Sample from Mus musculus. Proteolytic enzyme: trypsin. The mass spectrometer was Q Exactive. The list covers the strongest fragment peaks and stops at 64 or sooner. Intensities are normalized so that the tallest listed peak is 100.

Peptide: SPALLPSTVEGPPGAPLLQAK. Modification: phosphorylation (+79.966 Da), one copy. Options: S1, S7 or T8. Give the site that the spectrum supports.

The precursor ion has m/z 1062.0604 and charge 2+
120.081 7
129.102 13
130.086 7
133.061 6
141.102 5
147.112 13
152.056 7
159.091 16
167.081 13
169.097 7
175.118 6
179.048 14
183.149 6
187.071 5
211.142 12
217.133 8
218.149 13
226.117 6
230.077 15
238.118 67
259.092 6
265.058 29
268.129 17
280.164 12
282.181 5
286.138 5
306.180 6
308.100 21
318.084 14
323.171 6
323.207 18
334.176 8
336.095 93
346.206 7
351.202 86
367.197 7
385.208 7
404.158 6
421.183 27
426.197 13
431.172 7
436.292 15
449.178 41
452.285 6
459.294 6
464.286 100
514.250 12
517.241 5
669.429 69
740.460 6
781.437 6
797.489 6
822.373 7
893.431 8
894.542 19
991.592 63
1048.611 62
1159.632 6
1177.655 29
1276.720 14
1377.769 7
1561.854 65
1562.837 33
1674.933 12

Take b3 at 336.095, b4 at 449.178 and y16 at 1561.854: this evidence fits S1 and not S7. Supporting ion data: b3 at 336.095, b4 at 449.178 and y16 at 1561.854. Fit: S1, not T8. site: S1 | peptide: S[+79.9663]PALLPSTVEGPPGAPLLQAK.

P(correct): 0.99
Matched peaks: y1 +K 147.112; y2 +A 218.149; y3 +Q 346.206; y4 +L 459.294; y6 +PL 669.429; y7 +A 740.460; y8 +G 797.489; y9 +P 894.542; y10 +P 991.592; y11 +G 1048.611; y12 +E 1177.655; y13 +V 1276.720; y14 +T 1377.769; y16 +PS 1561.854; y16++ 781.437; y17 +L 1674.933; b2 +S[+79.9663]P 265.058; b3 +A 336.095; b4 +L 449.178; y1-H2O 129.102; y1-NH3 130.086; y12-H2O 1159.632; b2-H3PO4 167.081; b3-H3PO4 238.118; b3-H2O 318.084; b4-H3PO4 351.202; b4-H2O 431.172; b5-H3PO4 464.286; a3 308.100; a4 421.183; PA-CO internal 141.102; PA internal 169.097; LP-CO internal 183.149; EG internal 187.071; LP internal 211.142; PGA internal 226.117; PST-H2O internal 268.129; PAL internal 282.181; PST internal 286.138; PPGA internal 323.171; PSTV internal 385.208; PLLQ internal 452.285; PSTVE internal 514.250